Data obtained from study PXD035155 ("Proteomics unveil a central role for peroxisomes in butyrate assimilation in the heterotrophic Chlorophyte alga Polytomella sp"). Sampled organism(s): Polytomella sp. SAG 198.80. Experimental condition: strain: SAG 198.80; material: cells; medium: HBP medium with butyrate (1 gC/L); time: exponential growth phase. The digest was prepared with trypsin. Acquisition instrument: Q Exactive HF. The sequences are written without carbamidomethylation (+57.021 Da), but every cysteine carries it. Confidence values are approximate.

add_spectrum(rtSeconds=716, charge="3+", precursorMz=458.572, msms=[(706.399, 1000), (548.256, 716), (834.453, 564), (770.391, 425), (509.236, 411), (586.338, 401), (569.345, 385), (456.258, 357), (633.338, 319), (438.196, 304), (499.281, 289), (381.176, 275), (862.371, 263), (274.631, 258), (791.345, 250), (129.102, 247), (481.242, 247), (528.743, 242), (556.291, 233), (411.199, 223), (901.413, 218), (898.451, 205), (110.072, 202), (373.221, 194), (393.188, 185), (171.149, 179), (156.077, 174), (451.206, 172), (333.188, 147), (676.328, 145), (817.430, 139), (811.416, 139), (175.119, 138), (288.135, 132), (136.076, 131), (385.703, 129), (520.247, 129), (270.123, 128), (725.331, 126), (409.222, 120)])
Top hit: VVNYQHLM(+15.99)PTR (prob. 99%)
Matched intensity: 38%
Bond coverage: 6 of 10
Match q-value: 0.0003
Source protein: 60S ribosomal protein L27 (PPAR00522_LOCUS6452, A0A7S0YD97)
Location: 73-83
Observed mass: 1372.694 Da
Fragment assignments: 706.399 y6-CH4SO; 834.453 y7-CH4SO; 770.391 y6; 456.258 y4-CH4SO; 633.338 y5; 898.451 y7; 110.072 immonium H; 373.221 y3; 171.149 a2; 175.119 y1; 136.076 immonium Y; 385.703 y6²⁺; 520.247 y4